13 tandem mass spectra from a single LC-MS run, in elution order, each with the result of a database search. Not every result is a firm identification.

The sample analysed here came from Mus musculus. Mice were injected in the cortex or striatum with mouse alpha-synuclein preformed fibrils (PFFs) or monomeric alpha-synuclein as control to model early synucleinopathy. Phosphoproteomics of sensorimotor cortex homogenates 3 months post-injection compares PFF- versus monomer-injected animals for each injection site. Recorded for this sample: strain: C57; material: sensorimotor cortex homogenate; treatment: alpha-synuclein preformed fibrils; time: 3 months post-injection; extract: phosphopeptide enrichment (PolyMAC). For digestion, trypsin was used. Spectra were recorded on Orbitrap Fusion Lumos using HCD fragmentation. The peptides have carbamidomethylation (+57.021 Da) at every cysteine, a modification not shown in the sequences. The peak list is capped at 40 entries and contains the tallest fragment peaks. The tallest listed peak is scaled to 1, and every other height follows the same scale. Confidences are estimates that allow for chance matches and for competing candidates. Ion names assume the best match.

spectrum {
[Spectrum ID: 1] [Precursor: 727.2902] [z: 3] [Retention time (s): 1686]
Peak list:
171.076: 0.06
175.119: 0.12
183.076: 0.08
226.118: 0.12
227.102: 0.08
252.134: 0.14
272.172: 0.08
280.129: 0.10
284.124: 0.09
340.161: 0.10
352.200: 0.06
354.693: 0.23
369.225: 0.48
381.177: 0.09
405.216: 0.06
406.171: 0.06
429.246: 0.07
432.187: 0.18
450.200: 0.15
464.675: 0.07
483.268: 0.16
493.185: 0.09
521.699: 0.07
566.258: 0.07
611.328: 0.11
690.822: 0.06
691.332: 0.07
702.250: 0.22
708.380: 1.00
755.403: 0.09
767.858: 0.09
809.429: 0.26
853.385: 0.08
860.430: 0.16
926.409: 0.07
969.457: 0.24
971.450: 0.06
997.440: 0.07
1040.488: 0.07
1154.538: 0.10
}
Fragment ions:
175.119 → y1
183.076 → b2-H3PO4
226.118 → PQ internal
227.102 → PE internal
252.134 → PGP internal
272.172 → y2
280.129 → b3-H3PO4
284.124 → GPE internal
340.161 → PQN internal
352.200 → y3-NH3
354.693 → y6++
369.225 → y3
381.177 → b4-H3PO4
405.216 → y7++
483.268 → y4
611.328 → y5
690.822 → y13++
702.250 → b7-H3PO4
708.380 → y6
767.858 → y15++
809.429 → y7
969.457 → y8
1040.488 → y9
1154.538 → y11
Ranking:
1. (ac)-AS(ph)PTS(ph)PGPEGGACTPQNPPR	95%
Formula: C83H132N26O37P2S
Precursor mass error: +2.1 ppm
Explained intensity: 75%
Backbone bonds with an ion: 12 of 19
Residues whose order the peaks leave open: A1-S5, P6-G7, P8-E9

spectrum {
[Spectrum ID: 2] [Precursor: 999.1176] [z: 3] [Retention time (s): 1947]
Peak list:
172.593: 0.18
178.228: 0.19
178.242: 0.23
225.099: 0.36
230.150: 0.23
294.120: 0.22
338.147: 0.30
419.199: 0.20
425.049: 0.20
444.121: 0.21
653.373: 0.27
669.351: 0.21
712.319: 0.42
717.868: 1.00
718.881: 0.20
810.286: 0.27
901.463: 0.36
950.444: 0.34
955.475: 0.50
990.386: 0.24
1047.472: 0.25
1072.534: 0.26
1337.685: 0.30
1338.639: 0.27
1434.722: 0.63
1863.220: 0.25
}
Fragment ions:
225.099 → b2
230.150 → TK internal
294.120 → b3-H3PO4
653.373 → y5
669.351 → y11++
717.868 → y12++
810.286 → b7-H3PO4
1337.685 → y11
1434.722 → y12
Ranking:
1. SHS(ph)PTHT(ph)PTPETKPPTEDELHQQIK	45%
2. SHS(ph)PTHTPT(ph)PETKPPTEDELHQQIK	20%
3. SHS(ph)PT(ph)HTPTPETKPPTEDELHQQIK	10%
4. SHS(ph)PTHTPTPET(ph)KPPTEDELHQQIK	5%
These differ only in where the modification sits.

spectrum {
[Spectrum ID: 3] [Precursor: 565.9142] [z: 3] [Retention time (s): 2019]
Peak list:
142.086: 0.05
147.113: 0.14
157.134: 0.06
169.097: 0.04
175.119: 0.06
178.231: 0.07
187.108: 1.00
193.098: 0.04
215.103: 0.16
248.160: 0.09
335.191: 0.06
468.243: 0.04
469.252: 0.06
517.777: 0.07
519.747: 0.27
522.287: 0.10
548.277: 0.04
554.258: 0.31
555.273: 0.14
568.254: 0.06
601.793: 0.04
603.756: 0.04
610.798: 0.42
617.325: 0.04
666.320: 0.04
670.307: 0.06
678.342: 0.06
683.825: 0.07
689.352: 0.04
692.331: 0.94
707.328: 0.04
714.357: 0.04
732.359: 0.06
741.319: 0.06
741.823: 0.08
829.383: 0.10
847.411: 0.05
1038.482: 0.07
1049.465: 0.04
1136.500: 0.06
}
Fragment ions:
147.113 → y1
187.108 → a2
215.103 → b2
248.160 → y2
335.191 → y3
519.747 → y9++
554.258 → y10-H3PO4++
555.273 → y5
610.798 → y11-H3PO4++
670.307 → y6
692.331 → y12-H3PO4++
741.319 → y12++
741.823 → y12++ isotope
1038.482 → y9
Ranking:
1. DVYLS(ph)PRDDGYSTK	99%
Formula: C70H107N18O29P
Precursor mass error: +1.1 ppm
Explained intensity: 73%
Backbone bonds with an ion: 7 of 13
Residues whose order the peaks leave open: D1-V2, Y3-S5, P6-D8, G10-Y11

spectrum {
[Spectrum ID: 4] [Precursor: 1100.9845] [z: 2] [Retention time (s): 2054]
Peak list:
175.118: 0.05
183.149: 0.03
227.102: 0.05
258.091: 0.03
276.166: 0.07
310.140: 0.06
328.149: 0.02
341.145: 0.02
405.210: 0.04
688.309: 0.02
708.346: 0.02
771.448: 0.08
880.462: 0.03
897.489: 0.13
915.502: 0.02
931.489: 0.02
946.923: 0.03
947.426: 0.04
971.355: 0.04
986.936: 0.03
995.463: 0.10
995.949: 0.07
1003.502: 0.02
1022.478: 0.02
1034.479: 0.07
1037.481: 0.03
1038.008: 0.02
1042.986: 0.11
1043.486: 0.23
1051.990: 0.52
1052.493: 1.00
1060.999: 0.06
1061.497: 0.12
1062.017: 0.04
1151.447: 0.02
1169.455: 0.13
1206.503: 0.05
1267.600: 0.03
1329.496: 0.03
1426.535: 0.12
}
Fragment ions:
175.118 → y1
183.149 → a2
276.166 → y2
405.210 → y3
688.309 → b7
708.346 → y13-H3PO4++
771.448 → y6
897.489 → y8-H3PO4
946.923 → y18-H3PO4++
947.426 → y18-H3PO4++ isotope
995.463 → y8
1051.990 → precursor-H3PO4++
1052.493 → precursor-H3PO4++ isotope
1206.503 → b12
Ranking:
1. LPSSSSEMGSQDGS(ph)PLRETR	90%
Formula: C84H142N27O38PS
Precursor mass error: +3.5 ppm
Explained intensity: 60%
Backbone bonds with an ion: 6 of 19
Residues whose order the peaks leave open: L1-E7, M8-D12, G13-S14, P15-R17

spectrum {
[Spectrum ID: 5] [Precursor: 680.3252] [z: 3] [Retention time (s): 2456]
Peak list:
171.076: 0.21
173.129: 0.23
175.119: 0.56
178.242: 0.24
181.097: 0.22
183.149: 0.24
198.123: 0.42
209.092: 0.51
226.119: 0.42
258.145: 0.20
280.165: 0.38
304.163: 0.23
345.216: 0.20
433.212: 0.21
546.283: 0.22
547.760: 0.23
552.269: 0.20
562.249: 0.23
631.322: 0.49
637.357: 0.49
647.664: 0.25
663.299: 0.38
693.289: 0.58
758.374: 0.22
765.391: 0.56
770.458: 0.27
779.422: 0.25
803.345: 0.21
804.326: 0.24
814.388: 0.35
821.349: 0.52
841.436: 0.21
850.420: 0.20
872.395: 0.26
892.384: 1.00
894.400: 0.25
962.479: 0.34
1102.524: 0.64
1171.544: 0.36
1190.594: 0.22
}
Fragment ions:
175.119 → y1
226.119 → b2-NH3
304.163 → y2
562.249 → y4
647.664 → precursor-H3PO4+++
693.289 → y5
770.458 → b7
803.345 → y6-H2O
804.326 → y6-NH3
821.349 → y6
892.384 → y7
1102.524 → y9
1171.544 → y10-H3PO4
Ranking:
1. NKGQLTKS(ph)PLAQMEEER	95%
Formula: C81H140N25O32PS
Precursor mass error: -0.8 ppm
Explained intensity: 41%
Backbone bonds with an ion: 8 of 16
Residues whose order the peaks leave open: N1-K7, P9-L10

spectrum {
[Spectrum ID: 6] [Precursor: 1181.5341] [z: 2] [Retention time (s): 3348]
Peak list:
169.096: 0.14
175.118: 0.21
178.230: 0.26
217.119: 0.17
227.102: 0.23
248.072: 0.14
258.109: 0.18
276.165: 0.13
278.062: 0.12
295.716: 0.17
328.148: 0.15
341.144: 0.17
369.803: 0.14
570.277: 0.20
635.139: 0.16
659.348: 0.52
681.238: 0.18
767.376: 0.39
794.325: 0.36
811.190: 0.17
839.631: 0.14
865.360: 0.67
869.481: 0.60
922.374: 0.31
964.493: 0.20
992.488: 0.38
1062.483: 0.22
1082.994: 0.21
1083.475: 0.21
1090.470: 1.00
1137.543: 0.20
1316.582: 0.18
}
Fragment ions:
169.096 → PA internal
217.119 → y2
227.102 → PE internal
258.109 → EQ internal
570.277 → PETLE internal
681.238 → b6
767.376 → b8-H3PO4
794.325 → b7
865.360 → b8
922.374 → b9
992.488 → b11-H3PO4
1062.483 → a11
1090.470 → b11
1316.582 → b13
Ranking:
1. RGS(ph)GQDLAGPAPETLEQTEGATP	90%
Formula: C94H153N28O41P
Precursor mass error: +2.2 ppm
Explained intensity: 54%
Backbone bonds with an ion: 7 of 22
Residues whose order the peaks leave open: R1-D6, P10-A11, P12-E13, T14-A21, T22-P23

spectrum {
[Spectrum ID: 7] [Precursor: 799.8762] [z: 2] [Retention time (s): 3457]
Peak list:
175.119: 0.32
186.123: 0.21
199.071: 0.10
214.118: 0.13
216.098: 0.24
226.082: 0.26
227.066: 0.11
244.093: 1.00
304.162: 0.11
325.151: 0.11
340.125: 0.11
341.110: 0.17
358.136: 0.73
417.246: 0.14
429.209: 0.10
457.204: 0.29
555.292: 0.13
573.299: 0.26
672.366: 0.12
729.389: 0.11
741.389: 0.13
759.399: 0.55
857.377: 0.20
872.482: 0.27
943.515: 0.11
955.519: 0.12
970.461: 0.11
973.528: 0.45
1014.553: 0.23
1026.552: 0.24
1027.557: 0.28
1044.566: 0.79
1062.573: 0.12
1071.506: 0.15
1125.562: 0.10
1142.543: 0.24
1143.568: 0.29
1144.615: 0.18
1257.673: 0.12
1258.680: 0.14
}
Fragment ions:
175.119 → y1
186.123 → NV-CO internal
214.118 → NV internal
216.098 → a2
226.082 → b2-H2O
227.066 → b2-NH3
244.093 → b2
304.162 → y2
340.125 → b3-H2O
341.110 → b3-NH3
358.136 → b3
417.246 → y3
429.209 → a4
457.204 → b4
573.299 → y5-H3PO4
672.366 → y6-H3PO4
759.399 → y7-H3PO4
857.377 → y7
872.482 → y8-H3PO4
970.461 → y8
973.528 → y9-H3PO4
1044.566 → y10-H3PO4
1071.506 → y9
1142.543 → y10
1257.673 → y12-H3PO4
1258.680 → y12-H3PO4 isotope
Ranking:
1. NENVATLSVSS(ph)LER	60%
2. NENVATLSVS(ph)SLER	35%
These differ only in where the modification sits.

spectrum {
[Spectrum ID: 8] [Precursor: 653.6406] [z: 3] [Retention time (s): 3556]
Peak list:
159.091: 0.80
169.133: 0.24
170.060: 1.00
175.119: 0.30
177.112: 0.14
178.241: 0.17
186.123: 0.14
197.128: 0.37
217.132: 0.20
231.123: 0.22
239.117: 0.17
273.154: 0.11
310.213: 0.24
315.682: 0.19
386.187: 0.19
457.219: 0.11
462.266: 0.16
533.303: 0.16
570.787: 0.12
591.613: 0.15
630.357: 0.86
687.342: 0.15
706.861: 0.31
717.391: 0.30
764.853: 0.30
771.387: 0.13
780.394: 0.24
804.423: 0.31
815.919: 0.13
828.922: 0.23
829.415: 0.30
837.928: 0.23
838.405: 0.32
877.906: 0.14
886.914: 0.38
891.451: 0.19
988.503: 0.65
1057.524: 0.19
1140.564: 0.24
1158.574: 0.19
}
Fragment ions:
159.091 → Imm-W
175.119 → y1
186.123 → GK internal
273.154 → SGK internal
315.682 → y6++
462.266 → y4
533.303 → y5
591.613 → y17+++
630.357 → y6
717.391 → y7
764.853 → y15++
804.423 → y8
837.928 → y17-H3PO4++
877.906 → y17-H2O++
886.914 → y17++
891.451 → y9
988.503 → y10
1158.574 → y12-H3PO4
Ranking:
1. WPFSGKTS(ph)PSSSPASLSR	95%
Formula: C83H128N23O30P
Precursor mass error: +3.3 ppm
Explained intensity: 51%
Backbone bonds with an ion: 10 of 17
Residues whose order the peaks leave open: P2-F3, S4-S8, S15-S17

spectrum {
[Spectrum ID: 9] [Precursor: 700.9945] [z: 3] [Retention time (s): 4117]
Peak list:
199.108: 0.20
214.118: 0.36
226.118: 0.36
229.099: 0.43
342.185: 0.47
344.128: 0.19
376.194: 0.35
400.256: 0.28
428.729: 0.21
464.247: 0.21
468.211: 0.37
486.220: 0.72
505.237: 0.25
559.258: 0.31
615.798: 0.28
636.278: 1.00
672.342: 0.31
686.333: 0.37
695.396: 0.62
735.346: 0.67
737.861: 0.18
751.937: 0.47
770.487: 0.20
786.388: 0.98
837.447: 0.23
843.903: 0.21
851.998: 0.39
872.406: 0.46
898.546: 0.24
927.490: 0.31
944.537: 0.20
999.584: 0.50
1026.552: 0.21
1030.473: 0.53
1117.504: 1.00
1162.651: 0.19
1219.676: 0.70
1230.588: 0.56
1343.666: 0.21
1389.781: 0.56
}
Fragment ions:
344.128 → b3
559.258 → b10++
615.798 → b11++
1030.473 → b9
1117.504 → b10
1230.588 → b11
Ranking:
1. DMPLNERSSSISTIDT(ph)VR	30%
2. DMPLNERSSSIST(ph)IDTVR	25%
3. DMPLNERSSSIS(ph)TIDTVR	5%
These differ only in where the modification sits.

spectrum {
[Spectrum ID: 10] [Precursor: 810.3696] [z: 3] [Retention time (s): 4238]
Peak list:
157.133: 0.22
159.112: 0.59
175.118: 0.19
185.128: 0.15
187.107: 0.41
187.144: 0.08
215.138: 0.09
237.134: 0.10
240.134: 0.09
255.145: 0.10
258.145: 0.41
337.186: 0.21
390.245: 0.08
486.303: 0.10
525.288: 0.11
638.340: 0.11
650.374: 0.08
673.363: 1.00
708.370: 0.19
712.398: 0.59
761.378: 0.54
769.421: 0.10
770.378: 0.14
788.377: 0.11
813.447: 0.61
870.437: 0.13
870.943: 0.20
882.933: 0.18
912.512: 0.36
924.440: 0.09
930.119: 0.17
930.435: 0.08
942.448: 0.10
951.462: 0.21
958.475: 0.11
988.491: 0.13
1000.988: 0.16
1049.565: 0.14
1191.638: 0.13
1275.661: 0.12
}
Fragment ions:
157.133 → a2
175.118 → y1
185.128 → b2
337.186 → y6++
390.245 → y3
673.363 → y6
770.378 → y7-H2O
788.377 → y7
988.491 → y9
Ranking:
1. ALFTLEDGDS(ph)PSQSLDPGESKR	50%
2. ALFTLEDGDSPS(ph)QSLDPGESKR	20%
3. ALFT(ph)LEDGDSPSQSLDPGESKR	15%
4. ALFTLEDGDSPSQS(ph)LDPGESKR	5%
These differ only in where the modification sits.

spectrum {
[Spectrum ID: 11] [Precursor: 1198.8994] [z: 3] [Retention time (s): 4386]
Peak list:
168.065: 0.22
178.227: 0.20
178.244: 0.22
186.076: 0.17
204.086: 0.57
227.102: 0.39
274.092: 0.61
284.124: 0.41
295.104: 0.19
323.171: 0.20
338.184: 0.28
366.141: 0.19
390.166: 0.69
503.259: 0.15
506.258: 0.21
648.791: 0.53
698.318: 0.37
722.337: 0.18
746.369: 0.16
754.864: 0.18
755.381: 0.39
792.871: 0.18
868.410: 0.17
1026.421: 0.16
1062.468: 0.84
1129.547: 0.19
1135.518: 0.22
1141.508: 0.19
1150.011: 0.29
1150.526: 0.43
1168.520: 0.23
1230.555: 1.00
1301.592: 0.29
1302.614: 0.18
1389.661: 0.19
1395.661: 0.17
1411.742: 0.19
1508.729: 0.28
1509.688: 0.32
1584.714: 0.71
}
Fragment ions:
227.102 → PE internal
284.124 → PAD internal
338.184 → b3
390.166 → PEY internal
506.258 → y5
648.791 → b12++
698.318 → b13++
722.337 → y7
754.864 → b14++
792.871 → y16++
1062.468 → y10
1150.526 → b11-H2O
1168.520 → b11
1230.555 → y12
1301.592 → y13
1395.661 → b13
1508.729 → b14
1584.714 → y16
Ranking:
1. SLHTAS(ph)PSHGIQVLPEYLPADAPAPDQTDSSGQK	70%
2. SLHT(ph)ASPSHGIQVLPEYLPADAPAPDQTDSSGQK	10%
3. SLHTASPS(ph)HGIQVLPEYLPADAPAPDQTDSSGQK	5%
These differ only in where the modification sits.

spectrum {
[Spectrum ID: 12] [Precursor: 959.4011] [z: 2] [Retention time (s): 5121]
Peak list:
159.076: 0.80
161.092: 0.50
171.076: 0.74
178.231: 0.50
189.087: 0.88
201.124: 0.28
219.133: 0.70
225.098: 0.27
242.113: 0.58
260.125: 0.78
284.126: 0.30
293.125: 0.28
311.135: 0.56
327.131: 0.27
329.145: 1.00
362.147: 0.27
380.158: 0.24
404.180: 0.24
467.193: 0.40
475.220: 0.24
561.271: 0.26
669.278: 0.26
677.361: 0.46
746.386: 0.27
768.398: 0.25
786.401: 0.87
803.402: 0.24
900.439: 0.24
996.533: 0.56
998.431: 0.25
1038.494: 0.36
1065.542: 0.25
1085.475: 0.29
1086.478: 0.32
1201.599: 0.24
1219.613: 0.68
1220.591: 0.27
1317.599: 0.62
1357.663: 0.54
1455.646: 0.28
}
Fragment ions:
159.076 → b2
161.092 → TS-CO internal
171.076 → TS-H2O internal
189.087 → TS internal
201.124 → y2-H2O
219.133 → y2
225.098 → HS internal
242.113 → b3-H2O
260.125 → b3
329.145 → b4-H3PO4
669.278 → PGS(ph)PIH internal
677.361 → PIHSLE internal
768.398 → y7-H2O
786.401 → y7
996.533 → y9
1065.542 → y10-H3PO4
1219.613 → y12-H3PO4
1317.599 → y12
Ranking:
1. SATS(ph)SSPGS(ph)PIHSLETSL	40%
2. SATSSS(ph)PGS(ph)PIHSLETSL	30%
3. SAT(ph)SSSPGS(ph)PIHSLETSL	10%
These differ only in where the modification sits.

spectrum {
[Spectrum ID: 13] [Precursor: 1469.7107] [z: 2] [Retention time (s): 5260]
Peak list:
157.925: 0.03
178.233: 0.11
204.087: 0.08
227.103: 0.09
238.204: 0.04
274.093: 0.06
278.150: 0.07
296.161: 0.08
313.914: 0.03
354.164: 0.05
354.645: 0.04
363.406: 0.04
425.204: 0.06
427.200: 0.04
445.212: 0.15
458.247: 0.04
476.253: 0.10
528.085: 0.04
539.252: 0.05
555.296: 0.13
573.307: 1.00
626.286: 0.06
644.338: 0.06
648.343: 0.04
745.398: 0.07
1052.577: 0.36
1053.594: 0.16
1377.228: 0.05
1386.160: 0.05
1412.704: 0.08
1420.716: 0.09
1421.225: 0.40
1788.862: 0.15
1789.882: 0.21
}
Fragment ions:
278.150 → y2
296.161 → PPT internal
354.164 → b3
425.204 → b4
427.200 → PPTM internal
458.247 → y4-H2O
476.253 → y4
539.252 → b5
555.296 → y5-H2O
573.307 → y5
626.286 → b6
644.338 → y6
745.398 → y7
1052.577 → y10
1412.704 → y13-NH3
1420.716 → precursor-H3PO4++
1788.862 → b17-H3PO4
Ranking:
1. (pyro)-QELANSSDVTLPDRPLS(ph)PPLTAPPTMK	65%
2. (pyro)-QELANSS(ph)DVTLPDRPLSPPLTAPPTMK	15%
3. (pyro)-QELANS(ph)SDVTLPDRPLSPPLTAPPTMK	5%
These differ only in where the modification sits.